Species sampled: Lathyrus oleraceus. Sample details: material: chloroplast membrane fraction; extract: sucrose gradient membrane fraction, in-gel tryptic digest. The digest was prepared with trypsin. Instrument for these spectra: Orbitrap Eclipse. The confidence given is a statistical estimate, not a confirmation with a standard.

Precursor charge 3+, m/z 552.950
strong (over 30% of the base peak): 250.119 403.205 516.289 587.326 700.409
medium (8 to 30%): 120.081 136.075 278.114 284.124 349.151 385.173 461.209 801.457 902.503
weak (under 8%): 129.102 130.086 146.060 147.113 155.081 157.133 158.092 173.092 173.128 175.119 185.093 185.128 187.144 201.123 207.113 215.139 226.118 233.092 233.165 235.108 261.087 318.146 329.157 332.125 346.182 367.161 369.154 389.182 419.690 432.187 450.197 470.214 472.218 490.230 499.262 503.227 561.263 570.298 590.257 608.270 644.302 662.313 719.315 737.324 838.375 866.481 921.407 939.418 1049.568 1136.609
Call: NYATASFTTLAIGNGR (confident)
PTMs: none
Bond coverage: 13 of 15
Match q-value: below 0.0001
Neutral mass: 1655.828 Da
Peak assignments:
120.081  imm. F
136.075  imm. Y
155.081  internal AT-H2O
157.133  internal LA-CO
158.092  y1-NH3
173.092  internal AT
175.119  y1
185.128  internal LA
187.144  internal TL-CO
207.113  internal YA-CO
215.139  internal TL
235.108  internal YA
250.119  a2
261.087  b2-NH3
278.114  b2
329.157  y3-NH3
332.125  b3-NH3
346.182  y3
349.151  b3
403.205  y4
432.187  b4-H2O
450.197  b4
499.262  y5-NH3
503.227  b5-H2O
516.289  y5
570.298  y6-NH3
587.326  y6
590.257  b6-H2O
608.270  b6
700.409  y7
737.324  b7-H2O
801.457  y8
838.375  b8-H2O
902.503  y9
939.418  b9-H2O
1049.568  y10
1136.609  y11